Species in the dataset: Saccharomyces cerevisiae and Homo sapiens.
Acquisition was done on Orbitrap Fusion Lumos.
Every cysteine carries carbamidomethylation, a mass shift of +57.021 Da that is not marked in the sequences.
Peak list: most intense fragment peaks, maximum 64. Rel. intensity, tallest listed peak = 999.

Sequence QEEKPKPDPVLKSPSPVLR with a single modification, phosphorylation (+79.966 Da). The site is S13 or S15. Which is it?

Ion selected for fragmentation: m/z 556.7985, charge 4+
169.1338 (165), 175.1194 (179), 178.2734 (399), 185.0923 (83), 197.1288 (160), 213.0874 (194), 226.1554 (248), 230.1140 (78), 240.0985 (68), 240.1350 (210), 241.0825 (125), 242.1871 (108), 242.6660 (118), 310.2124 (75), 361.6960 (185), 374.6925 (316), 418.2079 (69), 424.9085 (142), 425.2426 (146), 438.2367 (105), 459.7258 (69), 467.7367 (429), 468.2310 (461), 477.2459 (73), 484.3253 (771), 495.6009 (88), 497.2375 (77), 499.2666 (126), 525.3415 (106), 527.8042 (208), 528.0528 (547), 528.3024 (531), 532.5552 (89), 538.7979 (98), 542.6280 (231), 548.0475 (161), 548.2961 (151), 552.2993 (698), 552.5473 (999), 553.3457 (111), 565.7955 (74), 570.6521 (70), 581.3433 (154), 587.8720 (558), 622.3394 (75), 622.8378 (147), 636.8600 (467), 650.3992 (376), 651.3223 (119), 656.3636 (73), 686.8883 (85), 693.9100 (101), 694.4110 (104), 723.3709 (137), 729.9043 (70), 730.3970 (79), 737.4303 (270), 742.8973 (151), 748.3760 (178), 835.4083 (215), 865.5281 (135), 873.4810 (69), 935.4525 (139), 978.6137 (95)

Answer: S15 (QEEKPKPDPVLKSPS[Phospho]PVLR). S15 accounts for y6++ at 374.6925, y5 at 651.3223 and y6 at 748.3760, which S13 cannot do.

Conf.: 99%
Identified fragments: 169.1338 (internal-PV-CO), 175.1194 (y1), 185.0923 (internal-SP), 197.1288 (internal-PV), 213.0874 (internal-PD), 226.1554 (internal-KP), 230.1140 (a2), 240.0985 (b2-H2O), 241.0825 (b2-NH3), 242.1871 (internal-LK), 242.6660 (y4++), 310.2124 (internal-PVL), 361.6960 (b6-H2O++), 374.6925 (y6++), 418.2079 (y7++), 424.9085 (y11+++), 425.2426 (internal-DPVL), 438.2367 (internal-PKPD), 467.7367 (b8-H2O++), 468.2310 (b8-NH3++), 484.3253 (y4), 495.6009 (y13+++), 497.2375 (b4-H2O), 525.3415 (internal-PVLKS), 538.7979 (y9++), 552.2993 (prec-H2O++++), 552.5473 (prec-NH3++++), 553.3457 (y5-H3PO4), 565.7955 (b10-H2O++), 570.6521 (y15+++), 587.8720 (y11-H3PO4++), 622.3394 (b11-H2O++), 636.8600 (y11++), 650.3992 (y6-H3PO4), 651.3223 (y5), 656.3636 (y17+++), 693.9100 (y13-H3PO4++), 694.4110 (y13-H3PO4++ isotope), 723.3709 (b6-NH3), 729.9043 (b13-H2O++), 730.3970 (b13-NH3++), 737.4303 (y7-H3PO4), 742.8973 (y13++), 748.3760 (y6), 835.4083 (y7), 865.5281 (y8-H3PO4), 935.4525 (b8-NH3), 978.6137 (y9-H3PO4)